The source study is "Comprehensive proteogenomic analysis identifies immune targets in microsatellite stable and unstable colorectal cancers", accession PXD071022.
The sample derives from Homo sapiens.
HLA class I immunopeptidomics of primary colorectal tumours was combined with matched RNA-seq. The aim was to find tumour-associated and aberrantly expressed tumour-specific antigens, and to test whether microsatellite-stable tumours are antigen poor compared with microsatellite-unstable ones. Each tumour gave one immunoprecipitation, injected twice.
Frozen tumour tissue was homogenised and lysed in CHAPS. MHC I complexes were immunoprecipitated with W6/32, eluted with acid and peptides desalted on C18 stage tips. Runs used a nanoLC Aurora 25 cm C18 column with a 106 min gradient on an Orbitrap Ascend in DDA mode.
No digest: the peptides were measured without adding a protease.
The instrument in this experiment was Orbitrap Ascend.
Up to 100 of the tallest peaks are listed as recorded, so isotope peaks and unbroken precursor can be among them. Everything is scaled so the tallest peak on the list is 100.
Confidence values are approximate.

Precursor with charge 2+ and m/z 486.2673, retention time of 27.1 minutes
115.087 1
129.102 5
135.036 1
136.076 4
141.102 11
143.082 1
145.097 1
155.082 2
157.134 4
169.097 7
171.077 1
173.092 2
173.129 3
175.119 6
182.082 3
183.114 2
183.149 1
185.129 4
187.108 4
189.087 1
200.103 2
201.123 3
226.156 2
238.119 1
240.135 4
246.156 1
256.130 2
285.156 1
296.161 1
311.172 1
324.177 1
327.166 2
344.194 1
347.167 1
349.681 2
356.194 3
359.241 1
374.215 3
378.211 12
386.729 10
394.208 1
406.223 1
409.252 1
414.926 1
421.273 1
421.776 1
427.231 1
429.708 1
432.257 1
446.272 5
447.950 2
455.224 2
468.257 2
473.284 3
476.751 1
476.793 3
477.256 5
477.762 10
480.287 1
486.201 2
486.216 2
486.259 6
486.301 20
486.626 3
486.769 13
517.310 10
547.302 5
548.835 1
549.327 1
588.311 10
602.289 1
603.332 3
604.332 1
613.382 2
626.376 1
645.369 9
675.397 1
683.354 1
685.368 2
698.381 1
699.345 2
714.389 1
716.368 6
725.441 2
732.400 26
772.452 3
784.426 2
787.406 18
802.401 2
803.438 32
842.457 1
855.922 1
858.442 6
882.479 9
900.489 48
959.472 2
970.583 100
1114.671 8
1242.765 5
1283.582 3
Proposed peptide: APASQASLRA (prob. 99%)
Formula: C40H70N14O14
Calculated monoisotopic mass: 970.5196 Da
Cleavages seen: 9 of 9
Source protein: Nuclear mitotic apparatus protein 1 (NUMA1, Q14980)
Protein's organism: Homo sapiens
Neutral mass: 970.520 Da
Order taken from the database: none
Marked peaks:
m/z 900.489: y9
m/z 803.438: y8
m/z 732.400: y7
m/z 141.102: a2
m/z 517.310: y5
m/z 645.369: y6
m/z 882.479: b9
m/z 169.097: b2
m/z 446.272: y4
m/z 240.135: b3
m/z 455.224: b5
m/z 327.166: b4
m/z 256.130: int. PAS
m/z 427.231: a5
m/z 246.156: y2
m/z 714.389: y7-H2O
m/z 359.241: y3
m/z 238.119: int. PAS-H2O
Further peaks fit a co-eluting peptide: LAAQDVAQR [z=2] - y1 175.119, b2 185.129, y3 374.215, y4 473.284, y5 588.311, y6 716.368, y7 787.406, y8 858.442